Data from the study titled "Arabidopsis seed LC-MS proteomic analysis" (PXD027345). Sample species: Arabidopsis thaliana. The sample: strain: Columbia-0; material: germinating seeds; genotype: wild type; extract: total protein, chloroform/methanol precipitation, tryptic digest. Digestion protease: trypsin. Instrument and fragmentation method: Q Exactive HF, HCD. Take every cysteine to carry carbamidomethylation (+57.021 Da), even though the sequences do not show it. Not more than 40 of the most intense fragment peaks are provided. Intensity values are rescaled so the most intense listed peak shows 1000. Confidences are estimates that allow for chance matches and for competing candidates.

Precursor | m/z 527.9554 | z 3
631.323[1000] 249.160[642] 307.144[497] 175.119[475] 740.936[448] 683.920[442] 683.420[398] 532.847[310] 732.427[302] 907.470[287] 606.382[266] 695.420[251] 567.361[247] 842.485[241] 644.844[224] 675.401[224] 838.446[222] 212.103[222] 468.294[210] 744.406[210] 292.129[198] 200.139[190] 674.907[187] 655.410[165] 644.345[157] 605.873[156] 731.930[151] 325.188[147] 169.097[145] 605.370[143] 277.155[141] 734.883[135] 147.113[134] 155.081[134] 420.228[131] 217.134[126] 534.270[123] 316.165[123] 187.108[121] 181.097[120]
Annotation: y1 = 147.113, y2 = 307.144, y3 = 420.228, y4 = 534.270, y5 = 631.323, y5++ = 316.165, y6 = 744.406, y7 = 907.470, y12++ = 734.883, b2 = 277.155, b7 = 838.446, y11-NH3++ = 644.844, a2 = 249.160, internal LPN = 325.188
Interpretation: IYQAAKYLPNICK
Confidence in the match: 0.99
Modifications: only the fixed ones | Precursor mass error: +3.7 ppm | Share of listed intensity explained: 40% | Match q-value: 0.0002 | Order not fixed by the main ion series: Q3-K6